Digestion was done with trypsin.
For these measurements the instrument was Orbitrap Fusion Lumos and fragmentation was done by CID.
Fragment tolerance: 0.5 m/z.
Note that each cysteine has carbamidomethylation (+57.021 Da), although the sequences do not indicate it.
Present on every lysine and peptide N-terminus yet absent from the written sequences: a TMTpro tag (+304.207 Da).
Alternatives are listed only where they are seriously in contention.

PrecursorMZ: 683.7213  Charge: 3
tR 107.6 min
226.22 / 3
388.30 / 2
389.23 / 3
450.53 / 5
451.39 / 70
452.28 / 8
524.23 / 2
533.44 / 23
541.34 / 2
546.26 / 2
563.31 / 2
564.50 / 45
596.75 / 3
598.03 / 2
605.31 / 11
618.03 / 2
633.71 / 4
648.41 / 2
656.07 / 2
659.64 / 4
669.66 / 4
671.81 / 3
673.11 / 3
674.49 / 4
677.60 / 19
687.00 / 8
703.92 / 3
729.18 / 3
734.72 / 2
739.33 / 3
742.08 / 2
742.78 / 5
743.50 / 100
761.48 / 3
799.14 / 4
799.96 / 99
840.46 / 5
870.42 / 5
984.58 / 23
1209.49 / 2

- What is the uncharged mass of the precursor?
  2048.142 Da [(m/z − 1.00728) × 3].

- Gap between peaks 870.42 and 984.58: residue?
  Between the peaks lies a gap of 114.16, matching asparagine (N), for which the residue mass is 114.04.

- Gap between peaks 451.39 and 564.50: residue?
  Spacing 113.11 -> leucine or isoleucine (L/I), residue mass 113.08.

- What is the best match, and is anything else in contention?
  TFWMNPQYLIK
Posterior probability: 99%
Other candidates: none

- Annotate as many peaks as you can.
  743.50: b9++; 799.96: b10++; 451.39: y1; 564.50: y2; 984.58: b5; 533.44: y6++; 677.60: y3; 605.31: b7++; 687.00: b8++; 452.28: y1 isotope; 870.42: b4; 840.46: y4; 659.64: y3-H2O; 739.33: b3; 226.22: y1++; 656.07: y8++; 541.34: b6++

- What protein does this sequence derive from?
  Calpain-2 catalytic subunit (CAPN2, P17655), residues 380 to 390.